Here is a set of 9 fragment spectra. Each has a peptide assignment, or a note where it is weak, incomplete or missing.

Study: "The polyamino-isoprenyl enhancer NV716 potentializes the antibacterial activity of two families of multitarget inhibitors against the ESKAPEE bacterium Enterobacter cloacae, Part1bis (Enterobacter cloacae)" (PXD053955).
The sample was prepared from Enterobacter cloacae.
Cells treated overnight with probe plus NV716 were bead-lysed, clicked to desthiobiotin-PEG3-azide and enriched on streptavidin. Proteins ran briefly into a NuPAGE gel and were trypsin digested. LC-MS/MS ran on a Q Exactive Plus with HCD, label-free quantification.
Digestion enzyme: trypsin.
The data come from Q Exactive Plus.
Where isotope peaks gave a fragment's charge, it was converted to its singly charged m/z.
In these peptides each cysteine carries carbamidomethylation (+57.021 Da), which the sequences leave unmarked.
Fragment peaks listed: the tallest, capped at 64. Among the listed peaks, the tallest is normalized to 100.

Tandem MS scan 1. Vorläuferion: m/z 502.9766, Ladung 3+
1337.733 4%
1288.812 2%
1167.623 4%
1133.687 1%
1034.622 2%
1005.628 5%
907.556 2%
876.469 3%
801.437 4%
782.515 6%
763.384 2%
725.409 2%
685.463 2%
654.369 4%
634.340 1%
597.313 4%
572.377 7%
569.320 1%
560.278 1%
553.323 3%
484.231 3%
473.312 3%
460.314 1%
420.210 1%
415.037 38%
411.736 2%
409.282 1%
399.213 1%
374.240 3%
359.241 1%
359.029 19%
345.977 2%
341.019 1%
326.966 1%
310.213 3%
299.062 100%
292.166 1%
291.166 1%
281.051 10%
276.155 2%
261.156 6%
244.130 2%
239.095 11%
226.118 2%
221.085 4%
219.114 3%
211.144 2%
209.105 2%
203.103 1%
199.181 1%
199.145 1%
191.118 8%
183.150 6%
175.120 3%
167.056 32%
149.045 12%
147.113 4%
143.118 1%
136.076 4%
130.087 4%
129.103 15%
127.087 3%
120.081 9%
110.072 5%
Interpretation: AFAHGLKPIVVINK
Assignment confidence: firm, 99%
Elemental formula: C72H119N19O16
Bonds covered: 10 of 13
Explained peaks:
129.103	y1-H2O
120.081	immonium F
191.118	a2
572.377	y5
261.156	y2
782.515	y7
110.072	immonium H
147.113	y1
597.313	b6
130.087	y1-NH3
219.114	b2
473.312	y4
484.231	b5
374.240	y3
685.463	y6
1288.812	y12
1034.622	b10
725.409	b7
244.130	y2-NH3
411.736	b8++
569.320	a6
1133.687	b11

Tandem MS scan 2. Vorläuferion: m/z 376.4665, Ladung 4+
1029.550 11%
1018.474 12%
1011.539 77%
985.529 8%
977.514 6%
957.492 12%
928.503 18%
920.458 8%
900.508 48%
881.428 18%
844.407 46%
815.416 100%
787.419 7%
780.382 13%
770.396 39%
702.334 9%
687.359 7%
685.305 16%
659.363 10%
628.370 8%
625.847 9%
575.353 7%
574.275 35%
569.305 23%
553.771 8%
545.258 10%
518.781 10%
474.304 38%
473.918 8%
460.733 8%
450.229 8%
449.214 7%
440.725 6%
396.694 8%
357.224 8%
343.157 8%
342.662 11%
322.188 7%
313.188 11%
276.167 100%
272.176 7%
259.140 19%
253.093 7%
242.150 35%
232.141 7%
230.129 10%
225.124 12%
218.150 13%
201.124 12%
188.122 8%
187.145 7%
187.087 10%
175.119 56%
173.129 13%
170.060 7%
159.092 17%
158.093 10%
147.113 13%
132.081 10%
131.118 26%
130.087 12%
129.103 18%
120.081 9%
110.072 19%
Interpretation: LQALHHDITVVTR
Assignment confidence: firm, 99%
Elemental formula: C66H111N21O19
Bonds covered: 8 of 12
Explained peaks:
276.167	y2
815.416	b7
1011.539	b9-H2O
175.119	y1
900.508	a8
474.304	y4
242.150	b2
259.140	y2-NH3
110.072	immonium H
928.503	b8
173.129	int. TV-CO
225.124	b2-NH3
201.124	int. TV
1029.550	b9
313.188	b3
158.093	y1-NH3
357.224	y3-H2O
188.122	y3++
575.353	y5
787.419	a7
253.093	int. HD
322.188	int. ALH

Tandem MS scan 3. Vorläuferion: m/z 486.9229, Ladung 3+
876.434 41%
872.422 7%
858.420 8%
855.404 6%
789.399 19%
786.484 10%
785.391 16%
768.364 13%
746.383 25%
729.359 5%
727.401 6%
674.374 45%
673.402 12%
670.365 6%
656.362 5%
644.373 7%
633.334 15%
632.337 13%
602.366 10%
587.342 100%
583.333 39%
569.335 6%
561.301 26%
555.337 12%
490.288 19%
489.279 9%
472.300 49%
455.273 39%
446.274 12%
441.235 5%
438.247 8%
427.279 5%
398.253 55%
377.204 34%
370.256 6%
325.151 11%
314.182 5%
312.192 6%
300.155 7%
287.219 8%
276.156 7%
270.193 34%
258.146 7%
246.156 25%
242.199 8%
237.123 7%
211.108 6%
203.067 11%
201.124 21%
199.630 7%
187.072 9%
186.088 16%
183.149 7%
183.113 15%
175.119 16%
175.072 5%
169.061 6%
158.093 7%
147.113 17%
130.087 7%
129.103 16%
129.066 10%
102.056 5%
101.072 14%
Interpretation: RIQGQSDSPLTEK
Assignment confidence: firm, 99%
Elemental formula: C60H103N19O23
Bonds covered: 11 of 12
Explained peaks:
587.342	y5
398.253	b3
674.374	y6
876.434	y8
455.273	b4
583.333	b5
377.204	y3
270.193	b2
490.288	y4
789.399	y7
147.113	y1
186.088	int. QG
785.391	b7
129.103	y1-H2O
101.072	immonium Q
768.364	b7-NH3
555.337	a5
203.067	int. SD
438.247	b4-NH3
858.420	y8-H2O
242.199	a2
158.093	int. QG-CO
199.630	b3++
276.156	y2
258.146	y2-H2O
872.422	b8
130.087	y1-NH3
855.404	b8-NH3
312.192	int. PLT
670.365	b6
370.256	a3
569.335	y5-H2O
427.279	a4
656.362	y6-H2O
175.072	int. SD-CO
102.056	immonium E
441.235	int. PLTE

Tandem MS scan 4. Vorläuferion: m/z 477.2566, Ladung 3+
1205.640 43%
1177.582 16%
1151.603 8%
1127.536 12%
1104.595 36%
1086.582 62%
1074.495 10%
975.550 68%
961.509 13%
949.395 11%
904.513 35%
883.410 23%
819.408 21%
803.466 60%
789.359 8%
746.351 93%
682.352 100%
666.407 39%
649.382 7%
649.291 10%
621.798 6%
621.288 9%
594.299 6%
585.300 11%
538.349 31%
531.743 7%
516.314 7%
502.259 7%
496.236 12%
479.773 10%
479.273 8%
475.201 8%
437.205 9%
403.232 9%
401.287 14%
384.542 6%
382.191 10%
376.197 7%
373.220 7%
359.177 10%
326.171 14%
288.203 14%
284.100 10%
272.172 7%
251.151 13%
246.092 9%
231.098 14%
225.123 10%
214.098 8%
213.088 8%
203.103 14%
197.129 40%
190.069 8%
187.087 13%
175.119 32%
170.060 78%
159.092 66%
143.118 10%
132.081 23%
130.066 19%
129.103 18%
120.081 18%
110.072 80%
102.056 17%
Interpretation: [-17.0265]-QLTEATHQHLLR
Assignment confidence: firm, 99%
Elemental formula: C62H100N20O19
Bonds covered: 10 of 11
Explained peaks:
746.351	b7-H2O
110.072	immonium H
975.550	y8
1086.582	y9-H2O
803.466	y6
1205.640	y10
197.129	a2
666.407	y5
1104.595	y9
904.513	y7
175.119	y1
538.349	y4
102.056	immonium E
203.103	int. TE-CO
231.098	int. TE
326.171	b3
288.203	y2
401.287	y3
251.151	int. HL
225.123	b2
479.773	y8-H2O++ isotope
437.205	b4-H2O
479.273	y8-H2O++
213.088	int. TE-H2O
649.382	y5-NH3

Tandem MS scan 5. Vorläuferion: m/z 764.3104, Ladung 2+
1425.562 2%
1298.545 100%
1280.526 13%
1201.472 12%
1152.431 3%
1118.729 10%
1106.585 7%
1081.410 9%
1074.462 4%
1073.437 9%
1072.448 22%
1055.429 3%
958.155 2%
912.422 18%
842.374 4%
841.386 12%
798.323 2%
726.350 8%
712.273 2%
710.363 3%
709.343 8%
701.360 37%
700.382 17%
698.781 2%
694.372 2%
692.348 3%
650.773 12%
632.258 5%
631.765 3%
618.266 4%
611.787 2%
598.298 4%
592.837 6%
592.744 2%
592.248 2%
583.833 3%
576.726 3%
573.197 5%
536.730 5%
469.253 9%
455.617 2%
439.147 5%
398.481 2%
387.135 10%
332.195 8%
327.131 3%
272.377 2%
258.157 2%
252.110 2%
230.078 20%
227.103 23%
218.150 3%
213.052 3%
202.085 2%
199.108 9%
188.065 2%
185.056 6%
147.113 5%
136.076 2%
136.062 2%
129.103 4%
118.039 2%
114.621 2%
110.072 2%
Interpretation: DNPECADQEHNAK
Assignment confidence: firm, 99%
Elemental formula: C59H90N20O26S
Bonds covered: 11 of 12
Explained peaks:
1298.545	y11
227.103	int. PE
1072.448	y9
230.078	b2
912.422	y8
1280.526	y11-H2O
841.386	y7
387.135	int. PEC
199.108	int. PE-CO
469.253	y4
332.195	y3
726.350	y6
536.730	y9++
573.197	int. PECAD
147.113	y1
439.147	b4-NH3
598.298	y5
129.103	y1-H2O
213.052	b2-NH3
218.150	y2
1055.429	y9-NH3
327.131	b3
202.085	a2
592.744	y10-NH3++
592.248	y10-H2O++
252.110	int. HN
110.072	immonium H

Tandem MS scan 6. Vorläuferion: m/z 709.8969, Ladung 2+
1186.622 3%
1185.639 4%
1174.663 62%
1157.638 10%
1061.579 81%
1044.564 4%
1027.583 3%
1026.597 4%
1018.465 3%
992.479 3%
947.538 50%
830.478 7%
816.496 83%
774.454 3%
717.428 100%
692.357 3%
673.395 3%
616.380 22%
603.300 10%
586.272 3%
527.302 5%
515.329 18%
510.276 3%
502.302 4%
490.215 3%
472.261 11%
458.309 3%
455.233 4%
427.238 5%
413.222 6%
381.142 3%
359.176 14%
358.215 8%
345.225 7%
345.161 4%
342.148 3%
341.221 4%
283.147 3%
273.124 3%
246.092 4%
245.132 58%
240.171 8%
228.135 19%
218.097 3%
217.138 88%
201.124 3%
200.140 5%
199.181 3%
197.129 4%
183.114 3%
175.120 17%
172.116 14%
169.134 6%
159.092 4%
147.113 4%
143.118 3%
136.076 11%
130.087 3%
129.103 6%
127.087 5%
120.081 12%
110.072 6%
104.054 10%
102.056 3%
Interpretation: MILNMVTTGLAVR
Assignment confidence: firm, 99%
Elemental formula: C61H111N17O17S2
Bonds covered: 10 of 12
Explained peaks:
717.428	y7
217.138	a2
816.496	y8
1061.579	y10
1174.663	y11
245.132	b2
947.538	y9
616.380	y6
228.135	int. LN
515.329	y5
175.120	y1
359.176	int. LNM
472.261	b4
1157.638	y11-NH3
104.054	immonium M
603.300	b5
358.215	b3
345.225	y3
200.140	int. LN-CO
341.221	int. ILN
246.092	int. NM
455.233	b4-NH3
345.161	int. NMV
183.114	int. VT-H2O
458.309	y4
201.124	int. VT
586.272	b5-NH3
218.097	int. NM-CO

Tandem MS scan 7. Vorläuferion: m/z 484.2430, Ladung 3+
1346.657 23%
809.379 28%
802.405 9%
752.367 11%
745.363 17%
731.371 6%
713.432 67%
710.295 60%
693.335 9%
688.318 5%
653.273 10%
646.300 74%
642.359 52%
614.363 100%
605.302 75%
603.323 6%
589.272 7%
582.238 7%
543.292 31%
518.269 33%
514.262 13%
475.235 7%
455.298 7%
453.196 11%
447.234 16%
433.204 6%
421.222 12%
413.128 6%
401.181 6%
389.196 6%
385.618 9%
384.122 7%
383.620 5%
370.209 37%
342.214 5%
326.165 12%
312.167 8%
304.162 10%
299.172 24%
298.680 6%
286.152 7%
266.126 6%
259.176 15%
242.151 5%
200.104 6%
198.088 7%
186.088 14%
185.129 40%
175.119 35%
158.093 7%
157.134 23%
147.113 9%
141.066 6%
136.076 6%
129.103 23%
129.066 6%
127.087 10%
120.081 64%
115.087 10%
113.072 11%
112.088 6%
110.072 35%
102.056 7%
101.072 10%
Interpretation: RKEEVVGAEM[+15.9949]MR
Assignment confidence: tentative, 55%
Not ruled out: RKEEVVGAEMM[+15.9949]R (tentative, 45%)
Positional isomers that this scan does not fully resolve.
Explained peaks (top candidate):
614.363	a5
646.300	y6-CH4SO
710.295	y6
642.359	b5
175.119	y1
543.292	b4
809.379	y7
453.196	y3
653.273	y5
102.056	immonium E
158.093	y1-NH3
582.238	y4
389.196	y3-CH4SO
112.088	immonium R-NH3

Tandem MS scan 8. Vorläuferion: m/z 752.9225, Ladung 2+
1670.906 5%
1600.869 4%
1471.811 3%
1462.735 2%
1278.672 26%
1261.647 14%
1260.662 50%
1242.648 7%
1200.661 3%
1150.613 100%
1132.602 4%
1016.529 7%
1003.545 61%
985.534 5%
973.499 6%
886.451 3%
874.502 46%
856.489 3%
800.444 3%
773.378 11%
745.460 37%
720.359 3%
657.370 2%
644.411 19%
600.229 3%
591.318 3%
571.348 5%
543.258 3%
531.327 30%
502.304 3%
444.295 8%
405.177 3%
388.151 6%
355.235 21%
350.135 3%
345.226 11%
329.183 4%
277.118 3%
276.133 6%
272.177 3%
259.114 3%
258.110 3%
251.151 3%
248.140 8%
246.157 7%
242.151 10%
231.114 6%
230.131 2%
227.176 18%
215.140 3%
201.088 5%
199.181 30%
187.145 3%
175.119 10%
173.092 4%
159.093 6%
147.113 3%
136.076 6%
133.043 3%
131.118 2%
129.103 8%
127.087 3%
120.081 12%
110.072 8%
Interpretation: LLQFEETLSVVAR
Assignment confidence: firm, 99%
Elemental formula: C68H113N17O21
Bonds covered: 11 of 12
Explained peaks:
1150.613	y10
1003.545	y9
1260.662	y11-H2O
874.502	y8
745.460	y7
199.181	a2
531.327	y5
1278.672	y11
355.235	b3
644.411	y6
227.176	b2
1261.647	y11-NH3
120.081	immonium F
345.226	y3
175.119	y1
242.151	int. LQ
248.140	int. QF-CO
444.295	y4
246.157	y2
276.133	int. QF
985.534	y9-H2O
1132.602	y10-H2O
277.118	int. FE
405.177	int. QFE
502.304	b4
215.140	int. TL
187.145	int. TL-CO
856.489	y8-H2O

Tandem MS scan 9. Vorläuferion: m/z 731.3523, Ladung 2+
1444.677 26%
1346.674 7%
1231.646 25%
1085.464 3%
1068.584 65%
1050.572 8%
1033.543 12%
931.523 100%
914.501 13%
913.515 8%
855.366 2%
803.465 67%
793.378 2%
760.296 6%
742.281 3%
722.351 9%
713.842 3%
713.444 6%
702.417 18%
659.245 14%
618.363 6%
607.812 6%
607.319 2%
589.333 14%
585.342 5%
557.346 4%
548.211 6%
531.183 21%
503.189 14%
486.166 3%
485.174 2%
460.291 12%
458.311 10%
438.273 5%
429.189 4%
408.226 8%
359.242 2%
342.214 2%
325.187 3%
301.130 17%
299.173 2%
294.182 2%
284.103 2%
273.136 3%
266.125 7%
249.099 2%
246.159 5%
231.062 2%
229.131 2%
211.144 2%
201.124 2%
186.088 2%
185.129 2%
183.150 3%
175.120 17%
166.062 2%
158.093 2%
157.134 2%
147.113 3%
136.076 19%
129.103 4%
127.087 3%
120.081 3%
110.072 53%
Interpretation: DDYHQTIETIAR
Assignment confidence: firm, 99%
Elemental formula: C62H96N18O23
Bonds covered: 11 of 11
Explained peaks:
931.523	y8
803.465	y7
1068.584	y9
110.072	immonium H
1231.646	y10
531.183	b4
136.076	immonium Y
702.417	y6
301.130	int. YH
175.120	y1
503.189	a4
589.333	y5
659.245	b5
914.501	y8-NH3
460.291	y4
722.351	precursor-H2O++
913.515	y8-H2O
1050.572	y9-H2O
266.125	int. HQ
1346.674	y11
760.296	b6
607.812	y10-NH3++
246.159	y2
429.189	int. YHQ
273.136	int. YH-CO
742.281	b6-H2O
1085.464	b9-H2O
229.131	y2-NH3
855.366	b7-H2O
342.214	y3-NH3
359.242	y3
185.129	int. IA
158.093	y1-NH3
231.062	b2
157.134	int. IA-CO
607.319	y10-H2O++